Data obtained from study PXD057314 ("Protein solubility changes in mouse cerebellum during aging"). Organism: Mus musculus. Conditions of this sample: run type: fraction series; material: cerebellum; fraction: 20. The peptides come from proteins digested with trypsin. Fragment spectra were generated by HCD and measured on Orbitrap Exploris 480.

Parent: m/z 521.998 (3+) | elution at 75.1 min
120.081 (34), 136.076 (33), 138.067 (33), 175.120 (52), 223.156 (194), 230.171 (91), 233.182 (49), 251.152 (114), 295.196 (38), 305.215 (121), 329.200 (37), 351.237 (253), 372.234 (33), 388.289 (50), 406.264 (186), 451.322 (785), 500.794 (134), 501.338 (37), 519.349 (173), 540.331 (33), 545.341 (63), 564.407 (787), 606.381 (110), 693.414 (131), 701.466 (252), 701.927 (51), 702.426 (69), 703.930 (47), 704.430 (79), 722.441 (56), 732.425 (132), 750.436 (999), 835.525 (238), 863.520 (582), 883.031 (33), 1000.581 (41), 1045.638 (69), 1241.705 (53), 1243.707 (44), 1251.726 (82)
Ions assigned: 223.156 int. IH-28 | 251.152 int. IH | 305.215 cleaved tag | 351.237 y3^2 | 406.264 b1 | 451.322 y1 | 500.794 b7^2 | 501.338 b2-18 | 519.349 b2 | 564.407 y2 | 606.381 b3 | 693.414 b4 | 701.466 y3 | 722.441 a5 | 732.425 b5-18 | 750.436 b5 | 835.525 a6 | 863.520 b6 | 1000.581 b7 | 1045.638 y7
Proposed peptide: [+304.2071]-TISSGIHLK[+304.2071]
Estimated confidence: confident
Modified residues: a TMTpro tag on the N-terminus and a TMTpro tag on K9
Formula: C58[13C]14H124N14[15N]4O19
Calculated monoisotopic mass: 1562.9641 Da
Bond coverage: 8 of 8
Protein match: Platelet factor 4 (Pf4, Q9Z126)
Residues whose order the peaks leave open: none